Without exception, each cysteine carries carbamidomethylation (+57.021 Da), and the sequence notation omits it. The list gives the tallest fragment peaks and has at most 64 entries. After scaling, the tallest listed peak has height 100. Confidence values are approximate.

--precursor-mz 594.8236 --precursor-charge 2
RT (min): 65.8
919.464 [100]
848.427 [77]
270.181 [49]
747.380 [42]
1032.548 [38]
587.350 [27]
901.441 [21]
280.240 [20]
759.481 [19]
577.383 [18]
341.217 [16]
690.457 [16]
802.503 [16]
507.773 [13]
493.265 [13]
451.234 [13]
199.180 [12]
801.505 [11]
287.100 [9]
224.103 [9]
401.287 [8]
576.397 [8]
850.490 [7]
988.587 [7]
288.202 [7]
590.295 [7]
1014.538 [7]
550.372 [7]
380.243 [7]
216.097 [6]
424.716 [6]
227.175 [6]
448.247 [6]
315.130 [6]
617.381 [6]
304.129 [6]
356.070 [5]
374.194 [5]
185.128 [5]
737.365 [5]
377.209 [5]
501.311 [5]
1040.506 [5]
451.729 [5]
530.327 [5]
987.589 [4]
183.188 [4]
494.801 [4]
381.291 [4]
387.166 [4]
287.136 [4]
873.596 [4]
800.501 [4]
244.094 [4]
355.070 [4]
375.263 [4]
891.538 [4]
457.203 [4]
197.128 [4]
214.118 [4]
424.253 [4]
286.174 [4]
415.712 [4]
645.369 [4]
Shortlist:
- (carb)-IIATCGELLR (high)
Mass error: -0.5 ppm
Share of listed intensity explained: 60%
Bonds covered: 8 of 9
Order not fixed by the main ion series: L9-R10
Explained peaks:
| m/z | ion |
|---|---|
| 288.202 | y2 +LR |
| 401.287 | y3 +L |
| 530.327 | y4 +E |
| 587.350 | y5 +G |
| 747.380 | y6 +C |
| 374.194 | y6(2+) |
| 848.427 | y7 +T |
| 424.716 | y7(2+) |
| 919.464 | y8 +A |
| 1032.548 | y9 +I |
| 270.181 | b2 +(carb)-II |
| 341.217 | b3 +A |
| 901.441 | b8 |
| 415.712 | y7-18(2+) |
| 451.234 | y8-18(2+) |
| 507.773 | y9-18(2+) |
| 424.253 | b4-18 |
| 185.128 | IA internal |
| 199.180 | LL-28 internal |
| 227.175 | LL internal |
| 286.174 | IAT internal |

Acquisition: In terms of species, the sample is from Homo sapiens. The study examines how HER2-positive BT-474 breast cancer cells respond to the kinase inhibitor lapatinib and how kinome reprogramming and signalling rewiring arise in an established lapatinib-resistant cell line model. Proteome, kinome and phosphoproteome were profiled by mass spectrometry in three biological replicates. Sample conditions: strain: BT-474; material: cultured breast cancer cells; extract: full proteome, hydrophilic strong anion exchange fractionation; fraction: 5. Digestion was done with trypsin. Tandem mass spectra were obtained by HCD.